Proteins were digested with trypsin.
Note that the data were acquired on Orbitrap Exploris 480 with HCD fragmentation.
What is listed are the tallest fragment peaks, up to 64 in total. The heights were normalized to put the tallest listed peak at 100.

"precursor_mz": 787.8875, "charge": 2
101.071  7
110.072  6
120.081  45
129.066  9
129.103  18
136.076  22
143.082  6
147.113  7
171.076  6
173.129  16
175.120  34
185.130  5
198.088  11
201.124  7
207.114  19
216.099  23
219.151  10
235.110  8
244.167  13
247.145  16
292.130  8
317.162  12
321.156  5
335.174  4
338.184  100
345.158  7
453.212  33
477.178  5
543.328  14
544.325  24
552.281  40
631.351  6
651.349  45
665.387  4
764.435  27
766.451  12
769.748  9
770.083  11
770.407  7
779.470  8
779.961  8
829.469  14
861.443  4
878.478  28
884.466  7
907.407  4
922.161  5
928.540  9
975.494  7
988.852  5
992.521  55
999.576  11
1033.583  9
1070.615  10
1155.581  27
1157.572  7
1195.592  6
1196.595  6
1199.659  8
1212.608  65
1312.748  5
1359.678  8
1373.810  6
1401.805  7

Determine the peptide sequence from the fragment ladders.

Neutral precursor mass: 1573.760 Da, from m/z 787.8875 at charge 2+.

With water plus a proton (19.018) as the starting point, the y ladder from the C-terminus reads:
y1 175.120: +156.102 = R
y2 338.184: +163.064 = Y
y3 453.212: +115.028 = D
y4 552.281: +99.069 = V
y5 651.349: +99.068 = V
y6 764.435: +113.086 = L/I
y7 878.478: +114.043 = N
y8 992.521: +114.043 = N
y9 1155.581: +163.060 = Y
y10 1212.608: +57.027 = G
y11 1359.678: +147.070 = F
End of the y ladder to MH+: 215.09 = a gap that could be N + T, or Q + S

From a start of one proton (1.007), the b ions read from the N-terminal end:
b(n) 129.066: +128.059 = a gap that could be Q, or A + G
b(n) 216.099: +87.033 = S

Putting the steps together: (128.059 Da)SFGYNNLVVDYR. This is not a full sequence. L = Leu or Ile.

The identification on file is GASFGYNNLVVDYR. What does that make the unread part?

GA weighs 128.059, for the gap of 128.059.
Whole peptide: calculated 1573.753 Da, measured 1573.760.

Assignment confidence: 99%
What each peak is: [(101.071, "a2"), (120.081, "imm(F)"), (129.066, "b2"), (136.076, "imm(Y)"), (175.120, "y1"), (198.088, "b3-H2O"), (207.114, "internal-SF-CO"), (216.099, "b3"), (235.110, "internal-SF"), (292.130, "internal-SFG"), (321.156, "y2-NH3"), (338.184, "y2"), (345.158, "b4-H2O"), (453.212, "y3"), (552.281, "y4"), (651.349, "y5"), (764.435, "y6"), (861.443, "y7-NH3"), (878.478, "y7"), (907.407, "b9-NH3"), (975.494, "y8-NH3"), (992.521, "y8"), (1155.581, "y9"), (1212.608, "y10"), (1359.678, "y11")]
Probably mixed in: VFLEAAVFRPGTIR [z=2] - b2 247.145, y5 543.328, b6 631.351, b9 1033.583, b13 1401.805